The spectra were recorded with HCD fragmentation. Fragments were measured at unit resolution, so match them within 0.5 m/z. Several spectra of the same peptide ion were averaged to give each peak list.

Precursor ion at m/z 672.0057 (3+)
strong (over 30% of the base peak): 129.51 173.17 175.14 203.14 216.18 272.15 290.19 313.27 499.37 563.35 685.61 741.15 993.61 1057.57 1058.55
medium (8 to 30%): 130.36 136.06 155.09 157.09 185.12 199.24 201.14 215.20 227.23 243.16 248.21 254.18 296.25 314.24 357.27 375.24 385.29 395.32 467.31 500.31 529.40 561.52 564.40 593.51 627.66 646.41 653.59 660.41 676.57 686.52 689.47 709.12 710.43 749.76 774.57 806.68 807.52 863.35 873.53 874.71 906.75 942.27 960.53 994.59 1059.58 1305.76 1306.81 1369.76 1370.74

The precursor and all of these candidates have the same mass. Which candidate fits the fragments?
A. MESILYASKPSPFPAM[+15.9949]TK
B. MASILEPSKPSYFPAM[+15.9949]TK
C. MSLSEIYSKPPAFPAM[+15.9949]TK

MASILEPSKPSYFPAM[+15.9949]TK, listed as B. Match counts for b and y ions: 7 for A, 19 for B and 6 for C.

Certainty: 99%
Peak annotations: y2 = 248.21, y3 = 395.32, y5 = 563.35, y6 = 710.43, y7 = 873.53, y8 = 960.53, y9 = 1057.57, y9²⁺ = 529.40, y10²⁺ = 593.51, y12 = 1369.76, y12²⁺ = 685.61, y14²⁺ = 806.68, y15²⁺ = 863.35, y16²⁺ = 906.75, y17²⁺ = 942.27, b2 = 203.14, b3 = 290.19, y12-H2O²⁺ = 676.57, b2-H2O = 185.12, b3-H2O = 272.15, b4-H2O = 385.29, a2 = 175.14, a4 = 375.24, immonium Y = 136.06, y5 M+1 = 564.40, y9 M+1 = 1058.55, y12 M+1 = 1370.74